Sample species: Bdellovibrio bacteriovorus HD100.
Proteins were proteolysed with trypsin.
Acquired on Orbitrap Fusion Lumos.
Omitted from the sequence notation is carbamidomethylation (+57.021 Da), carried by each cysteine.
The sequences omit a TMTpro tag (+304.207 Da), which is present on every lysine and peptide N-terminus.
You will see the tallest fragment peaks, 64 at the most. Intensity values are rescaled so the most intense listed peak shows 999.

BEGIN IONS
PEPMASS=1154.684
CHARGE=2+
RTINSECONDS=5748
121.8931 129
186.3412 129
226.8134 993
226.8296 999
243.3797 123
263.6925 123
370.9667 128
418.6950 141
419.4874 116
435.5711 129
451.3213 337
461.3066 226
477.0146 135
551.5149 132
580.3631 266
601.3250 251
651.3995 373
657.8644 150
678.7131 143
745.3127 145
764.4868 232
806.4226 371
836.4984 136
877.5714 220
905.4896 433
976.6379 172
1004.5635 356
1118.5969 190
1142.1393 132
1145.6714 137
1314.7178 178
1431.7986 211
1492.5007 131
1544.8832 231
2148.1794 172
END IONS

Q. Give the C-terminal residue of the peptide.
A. Lysine [K].

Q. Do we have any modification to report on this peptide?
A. Negative.

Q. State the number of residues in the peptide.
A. Number of residues: 16.

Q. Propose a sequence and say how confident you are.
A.
  GVSEEVVNTLVLLAEK (prob. 0.99)

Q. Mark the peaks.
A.
451.3213  y1
461.3066  b2
580.3631  y2
651.3995  y3
764.4868  y4
806.4226  b5
877.5714  y5
905.4896  b6
976.6379  y6
1004.5635  b7
1118.5969  b8
1145.6714  precursor-18^2
1314.7178  b10-18
1431.7986  b11
1544.8832  b12

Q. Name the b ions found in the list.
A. b2, b5, b6, b7, b8, b11 and b12.

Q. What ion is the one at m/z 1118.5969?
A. m/z 1118.5969 represents b8, namely the first 8 residues (GVSEEVVN), charge 1+.

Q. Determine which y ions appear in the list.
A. y1, y2, y3, y4, y5 and y6.